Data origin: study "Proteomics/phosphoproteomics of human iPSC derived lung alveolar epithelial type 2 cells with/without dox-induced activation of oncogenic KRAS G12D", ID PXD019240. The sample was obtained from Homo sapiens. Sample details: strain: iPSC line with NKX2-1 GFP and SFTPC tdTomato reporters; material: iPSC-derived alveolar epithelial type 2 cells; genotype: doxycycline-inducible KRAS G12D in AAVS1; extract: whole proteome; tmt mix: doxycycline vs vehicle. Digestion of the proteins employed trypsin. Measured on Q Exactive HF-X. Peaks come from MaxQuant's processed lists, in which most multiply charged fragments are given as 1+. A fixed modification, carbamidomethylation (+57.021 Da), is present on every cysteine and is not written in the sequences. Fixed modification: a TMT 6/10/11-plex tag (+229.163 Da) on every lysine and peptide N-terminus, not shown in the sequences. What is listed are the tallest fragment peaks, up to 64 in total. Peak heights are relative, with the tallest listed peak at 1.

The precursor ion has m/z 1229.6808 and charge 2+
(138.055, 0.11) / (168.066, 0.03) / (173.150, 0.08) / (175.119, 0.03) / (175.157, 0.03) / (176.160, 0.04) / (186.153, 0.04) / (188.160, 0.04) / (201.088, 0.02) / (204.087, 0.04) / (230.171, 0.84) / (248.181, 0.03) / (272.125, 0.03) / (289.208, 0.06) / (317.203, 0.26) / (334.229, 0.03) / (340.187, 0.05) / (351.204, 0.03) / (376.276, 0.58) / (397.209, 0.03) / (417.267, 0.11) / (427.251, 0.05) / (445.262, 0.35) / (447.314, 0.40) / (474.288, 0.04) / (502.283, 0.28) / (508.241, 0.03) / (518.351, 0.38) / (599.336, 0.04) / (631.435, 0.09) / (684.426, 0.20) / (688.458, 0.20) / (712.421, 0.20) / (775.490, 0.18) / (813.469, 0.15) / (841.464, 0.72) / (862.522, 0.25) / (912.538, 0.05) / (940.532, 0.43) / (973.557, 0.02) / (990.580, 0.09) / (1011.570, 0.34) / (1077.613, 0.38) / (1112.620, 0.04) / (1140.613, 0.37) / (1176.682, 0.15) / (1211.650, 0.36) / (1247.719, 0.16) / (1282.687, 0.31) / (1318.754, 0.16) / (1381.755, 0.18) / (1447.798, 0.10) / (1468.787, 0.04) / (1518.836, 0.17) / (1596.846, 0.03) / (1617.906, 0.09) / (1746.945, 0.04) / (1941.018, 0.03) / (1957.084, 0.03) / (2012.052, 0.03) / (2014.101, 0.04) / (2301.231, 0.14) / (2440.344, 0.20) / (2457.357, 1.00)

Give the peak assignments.
376.28  y1 +K
447.31  y2 +A
518.35  y3 +A
631.44  y4 +L
688.46  y5 +G
775.49  y6 +S
862.52  y7 +S
990.58  y8 +Q
1077.61  y9 +S
1176.68  y10 +V
1247.72  y11 +A
1318.75  y12 +A
1447.80  y13 +E
1518.84  y14 +A
1617.91  y15 +V
1746.95  y16 +E
1957.08  y18 +PL
2014.10  y19 +G
317.20  b1 +S
445.26  b2 +Q
502.28  b3 +G
599.34  b4 +P
712.42  b5 +L
841.46  b6 +E
940.53  b7 +V
1011.57  b8 +A
1140.61  b9 +E
1211.65  b10 +A
1282.69  b11 +A
1381.76  b12 +V
1468.79  b13 +S
1596.85  b14 +Q
1941.02  b18
2012.05  b19 +A
973.56  y8-NH3
427.25  b2-H2O
289.21  a1
417.27  a2
474.29  a3
684.43  a5
813.47  a6
912.54  a7
1112.62  a9
201.09  int AE
272.13  int AEA
340.19  int PLE
397.21  int GPLE
230.17  cleaved tag

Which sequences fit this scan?
SQGPLEVAEAAVSQSSGLAAK (confidence 0.99)

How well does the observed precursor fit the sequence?
The expected m/z is 1229.6813, making the error -0.4 ppm.

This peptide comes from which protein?
Core histone macro-H2A.2 (MACROH2A2, Q9P0M6), residues 251 to 271.

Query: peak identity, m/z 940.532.
m/z 940.532 is b7: the first 7 residues (SQGPLEV), charge 1+.

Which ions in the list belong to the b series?
b1, b2, b3, b4, b5, b6, b7, b8, b9, b10, b11, b12, b13, b14, b18 and b19.